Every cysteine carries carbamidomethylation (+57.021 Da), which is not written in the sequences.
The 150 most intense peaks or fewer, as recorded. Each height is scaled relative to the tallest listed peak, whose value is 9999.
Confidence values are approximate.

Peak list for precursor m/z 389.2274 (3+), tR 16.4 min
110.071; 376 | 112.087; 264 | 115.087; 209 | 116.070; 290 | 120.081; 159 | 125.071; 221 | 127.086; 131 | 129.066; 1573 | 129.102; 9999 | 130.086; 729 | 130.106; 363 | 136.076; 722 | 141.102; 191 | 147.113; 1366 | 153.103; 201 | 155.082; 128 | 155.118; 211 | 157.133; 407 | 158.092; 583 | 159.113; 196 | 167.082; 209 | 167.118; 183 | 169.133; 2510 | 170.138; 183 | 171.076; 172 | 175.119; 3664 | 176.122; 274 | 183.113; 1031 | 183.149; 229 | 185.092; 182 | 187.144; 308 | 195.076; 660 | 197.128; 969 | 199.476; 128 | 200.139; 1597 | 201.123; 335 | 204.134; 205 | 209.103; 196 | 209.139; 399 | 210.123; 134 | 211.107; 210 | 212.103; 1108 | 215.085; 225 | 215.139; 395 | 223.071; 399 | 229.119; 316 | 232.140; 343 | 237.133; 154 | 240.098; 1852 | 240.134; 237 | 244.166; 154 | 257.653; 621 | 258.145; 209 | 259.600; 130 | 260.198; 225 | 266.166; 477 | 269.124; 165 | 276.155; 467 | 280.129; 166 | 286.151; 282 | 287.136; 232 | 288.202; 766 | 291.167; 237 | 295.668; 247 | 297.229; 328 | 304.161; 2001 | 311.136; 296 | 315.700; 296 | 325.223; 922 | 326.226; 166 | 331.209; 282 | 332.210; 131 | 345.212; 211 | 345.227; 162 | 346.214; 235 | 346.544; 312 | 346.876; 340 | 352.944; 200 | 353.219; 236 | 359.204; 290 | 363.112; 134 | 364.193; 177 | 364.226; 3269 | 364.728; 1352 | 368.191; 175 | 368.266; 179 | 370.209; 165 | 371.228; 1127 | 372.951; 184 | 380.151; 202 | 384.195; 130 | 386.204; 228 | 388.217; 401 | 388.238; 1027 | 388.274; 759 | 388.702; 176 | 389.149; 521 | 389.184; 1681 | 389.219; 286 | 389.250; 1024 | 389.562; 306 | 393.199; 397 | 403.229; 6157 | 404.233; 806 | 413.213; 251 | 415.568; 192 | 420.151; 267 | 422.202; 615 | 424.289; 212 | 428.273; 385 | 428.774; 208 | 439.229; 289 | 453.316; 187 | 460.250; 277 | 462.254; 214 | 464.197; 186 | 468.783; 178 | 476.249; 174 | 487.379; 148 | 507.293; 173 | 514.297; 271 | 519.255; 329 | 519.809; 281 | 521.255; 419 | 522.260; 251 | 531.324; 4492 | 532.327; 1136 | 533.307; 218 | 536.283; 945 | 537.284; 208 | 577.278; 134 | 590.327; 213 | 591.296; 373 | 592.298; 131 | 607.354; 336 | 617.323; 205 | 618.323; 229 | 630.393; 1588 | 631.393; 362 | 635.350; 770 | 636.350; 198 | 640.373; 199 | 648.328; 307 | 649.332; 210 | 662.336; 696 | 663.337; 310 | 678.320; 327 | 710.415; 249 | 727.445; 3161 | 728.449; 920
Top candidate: (-17.03)-QQAKPVKVER
Reliability: near certain, 99%
Mods: cyclisation to pyroglutamate on the N-terminus | Formula: C51H88N16O15 | Precursor error: -1.0 ppm | Backbone bonds with an ion: 8 of 9 | Neutral mass: 1164.660 Da
Peak identities:
175.119 y1+
304.161 y2+
403.229 y3+
531.324 y4+
266.166 y4++
630.393 y5+
315.700 y5++
727.445 y6+
364.226 y6++
428.273 y7++
240.098 b2+
311.136 b3+
439.229 b4+
536.283 b5+
635.350 b6+
158.092 y1-NH3+
286.151 y2-H2O+
287.136 y2-NH3+
386.204 y3-NH3+
514.297 y4-NH3+
257.653 y4-NH3++
710.415 y6-NH3+
223.071 b2-NH3+
422.202 b4-NH3+
519.255 b5-NH3+
618.323 b6-NH3+
212.103 a2+
607.354 a6+
169.133 int. PV-CO
197.128 int. PV
200.139 int. AK
201.123 int. VE-CO
211.107 int. VE-H2O
229.119 int. VE
325.223 int. KPV
424.289 int. PVKV
453.316 int. KPVK
112.087 imm(R-NH3)
170.138 int. PV-CO isotope
176.122 y1+ isotope
326.226 int. KPV isotope
364.728 y6++ isotope
404.233 y3+ isotope
428.774 y7++ isotope
532.327 y4+ isotope
537.284 b5+ isotope
631.393 y5+ isotope
636.350 b6+ isotope
728.449 y6+ isotope

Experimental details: Organism of origin: Homo sapiens. Sample conditions: clinical group: histologically normal; time: adult; material: prostate; extract: basic reversed-phase peptide fractionation; method: basic reversed-phase fractionation, LTQ Orbitrap Elite; fraction: 13. The peptides come from proteins digested with trypsin. The method of fragmentation was HCD.